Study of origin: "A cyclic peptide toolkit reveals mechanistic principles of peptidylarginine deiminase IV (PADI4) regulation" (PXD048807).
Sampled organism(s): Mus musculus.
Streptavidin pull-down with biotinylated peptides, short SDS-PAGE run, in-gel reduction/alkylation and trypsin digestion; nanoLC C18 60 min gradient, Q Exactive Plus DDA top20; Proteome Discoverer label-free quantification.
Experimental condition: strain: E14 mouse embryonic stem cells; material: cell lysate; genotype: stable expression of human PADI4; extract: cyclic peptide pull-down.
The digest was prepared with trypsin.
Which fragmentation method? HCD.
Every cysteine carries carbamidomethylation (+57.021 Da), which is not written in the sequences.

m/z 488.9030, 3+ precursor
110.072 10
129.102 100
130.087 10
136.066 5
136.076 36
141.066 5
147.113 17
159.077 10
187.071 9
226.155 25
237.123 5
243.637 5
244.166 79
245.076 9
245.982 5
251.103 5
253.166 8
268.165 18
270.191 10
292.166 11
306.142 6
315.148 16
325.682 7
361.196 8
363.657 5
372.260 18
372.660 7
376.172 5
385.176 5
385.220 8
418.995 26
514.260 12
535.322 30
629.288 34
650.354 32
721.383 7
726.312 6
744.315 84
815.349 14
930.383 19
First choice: LRDEDDADYKPK
Match confidence: 0.99
Runners-up: none found
Modifications: none; Formula: C62H97N17O24; Intensity explained: 89%; Backbone bonds with an ion: 10 of 11; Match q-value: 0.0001; From protein: DNA topoisomerase 1 (Top1, Q04750); Residues: 141-152; Organism: Mus musculus; Observed mass: 1463.687 Da; Stretches of unproven order: L1-R2
Peak assignments: 129.102 [y1-H2O]; 744.315 [b6]; 244.166 [y2]; 136.076 [immonium Y]; 629.288 [b5]; 650.354 [y5]; 535.322 [y4]; 226.155 [y2-H2O]; 930.383 [b8]; 268.165 [y4²⁺]; 372.260 [y3]; 147.113 [y1]; 315.148 [b5²⁺]; 815.349 [b7]; 514.260 [b4]; 292.166 [internal-YK]; 159.077 [internal-DA-CO]; 130.087 [y1-NH3]; 270.191 [b2]; 245.076 [internal-DE]; 187.071 [internal-DA]; 253.166 [b2-NH3]; 361.196 [y6²⁺]; 385.220 [b3]; 721.383 [y6]; 325.682 [y5²⁺]; 372.660 [b6²⁺]; 726.312 [b6-H2O]; 306.142 [b5-H2O²⁺]; 363.657 [b6-H2O²⁺]